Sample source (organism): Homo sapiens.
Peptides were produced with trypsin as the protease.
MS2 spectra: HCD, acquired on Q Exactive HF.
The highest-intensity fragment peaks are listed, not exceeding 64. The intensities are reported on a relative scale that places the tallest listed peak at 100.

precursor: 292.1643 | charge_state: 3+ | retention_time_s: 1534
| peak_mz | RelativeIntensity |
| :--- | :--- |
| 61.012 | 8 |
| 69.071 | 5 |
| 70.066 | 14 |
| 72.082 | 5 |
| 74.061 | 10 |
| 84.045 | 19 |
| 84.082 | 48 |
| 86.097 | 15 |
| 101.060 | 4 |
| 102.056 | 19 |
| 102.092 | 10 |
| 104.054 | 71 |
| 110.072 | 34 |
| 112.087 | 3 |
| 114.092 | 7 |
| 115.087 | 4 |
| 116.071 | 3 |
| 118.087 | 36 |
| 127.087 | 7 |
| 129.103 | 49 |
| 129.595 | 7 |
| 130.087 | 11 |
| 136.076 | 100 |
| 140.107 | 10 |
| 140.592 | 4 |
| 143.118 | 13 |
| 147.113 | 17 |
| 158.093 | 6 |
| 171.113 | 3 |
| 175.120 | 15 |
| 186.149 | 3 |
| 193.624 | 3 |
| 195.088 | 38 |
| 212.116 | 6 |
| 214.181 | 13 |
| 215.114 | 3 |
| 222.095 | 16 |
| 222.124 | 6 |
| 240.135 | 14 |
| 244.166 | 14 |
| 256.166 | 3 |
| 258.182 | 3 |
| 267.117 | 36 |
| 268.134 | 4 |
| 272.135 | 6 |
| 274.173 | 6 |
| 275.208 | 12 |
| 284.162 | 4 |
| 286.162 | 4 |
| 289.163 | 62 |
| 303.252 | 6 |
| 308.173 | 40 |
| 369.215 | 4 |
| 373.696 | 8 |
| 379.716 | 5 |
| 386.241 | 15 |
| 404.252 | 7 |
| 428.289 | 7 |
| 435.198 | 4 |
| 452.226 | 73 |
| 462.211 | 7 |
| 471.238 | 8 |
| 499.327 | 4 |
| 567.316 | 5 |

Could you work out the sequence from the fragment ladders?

In neutral form, the 3+ precursor at m/z 292.1643 has a mass of 873.471 Da.

Stepping through the y ions from the C-terminus, beginning from water plus a proton (19.018):
y1 147.113: +128.095 = K
y2 275.208: +128.095 = K
y3 404.252: +129.044 = E
y4 567.316: +163.064 = Y
Last y -> MH+ (whole peptide): 307.16 = an open gap

From the N-terminus, the b series, with one proton (1.007) as its origin:
b2 195.088: +194.081 = a gap that could be G + H
b3 308.173: +113.085 = L/I
b4 471.238: +163.065 = Y
From the final b ion to the whole peptide (MH+ minus water): 385.23 = an open gap

Result: [194.081]LYEKK, incomplete where a mass is shown. L is written for L/I.

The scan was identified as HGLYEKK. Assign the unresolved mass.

HG accounts for the 194.081 gap (calc. 194.080).
Total: 873.471 Da calculated, 873.471 Da from the precursor.

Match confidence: 99%
Fragment assignments: 147.113 -> y1, 74.061 -> y1++, 275.208 -> y2, 404.252 -> y3, 567.316 -> y4, 284.162 -> y4++, 369.215 -> y6++, 195.088 -> b2, 308.173 -> b3, 471.238 -> b4, 129.103 -> y1-H2O, 130.087 -> y1-NH3, 258.182 -> y2-NH3, 129.595 -> y2-NH3++, 386.241 -> y3-H2O, 193.624 -> y3-H2O++, 286.162 -> prec-H2O+++, 84.045 -> E-H2O immonium, 84.082 -> K-NH3 immonium, 86.097 -> L/I immonium, 102.056 -> E immonium, 110.072 -> H immonium, 136.076 -> Y immonium